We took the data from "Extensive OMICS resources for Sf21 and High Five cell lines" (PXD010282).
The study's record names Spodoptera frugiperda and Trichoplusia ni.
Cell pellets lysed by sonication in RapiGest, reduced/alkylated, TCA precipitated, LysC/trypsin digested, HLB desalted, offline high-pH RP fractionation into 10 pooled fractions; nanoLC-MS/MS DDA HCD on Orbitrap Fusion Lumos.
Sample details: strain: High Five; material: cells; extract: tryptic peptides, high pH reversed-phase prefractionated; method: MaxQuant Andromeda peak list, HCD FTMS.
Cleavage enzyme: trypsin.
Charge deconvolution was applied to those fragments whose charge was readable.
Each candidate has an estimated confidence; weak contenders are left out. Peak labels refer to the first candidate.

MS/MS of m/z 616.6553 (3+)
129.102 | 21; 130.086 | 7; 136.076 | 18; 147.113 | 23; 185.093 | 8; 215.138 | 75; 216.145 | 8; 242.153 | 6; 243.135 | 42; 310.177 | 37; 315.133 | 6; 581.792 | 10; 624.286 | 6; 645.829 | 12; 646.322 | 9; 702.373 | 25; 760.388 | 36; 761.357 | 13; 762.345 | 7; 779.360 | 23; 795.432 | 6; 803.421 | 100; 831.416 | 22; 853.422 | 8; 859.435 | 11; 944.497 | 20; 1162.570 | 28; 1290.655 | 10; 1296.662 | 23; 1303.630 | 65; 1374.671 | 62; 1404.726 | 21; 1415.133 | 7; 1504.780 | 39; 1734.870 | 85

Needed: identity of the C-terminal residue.
Lysine (K)

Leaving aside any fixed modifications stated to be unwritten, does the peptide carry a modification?
Nope.

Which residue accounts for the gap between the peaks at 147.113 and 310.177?
The interval measures 163.064 and matches tyrosine (Y), residue mass 163.063.

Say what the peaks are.
y1 +K (147.11), y2 +Y (310.18), y6 (779.36), y9 +NLR (1162.57), y9²⁺ (581.79), y10 +Q (1290.66), y10²⁺ (645.83), y11²⁺ +I (702.37), y12 +T (1504.78), y13²⁺ +T (803.42), y14 +E (1734.87), b2 +IE (243.14), y1-H2O (129.10), y1-NH3 (130.09), y6-H2O (761.36), y6-NH3 (762.35), y14-NH3²⁺ (859.44), a2 (215.14), IQ internal (242.15), immonium Y (136.08)

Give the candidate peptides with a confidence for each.
IETTIQNLRPQDEYK [very high]

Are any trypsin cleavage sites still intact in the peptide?
Missed sites: 0.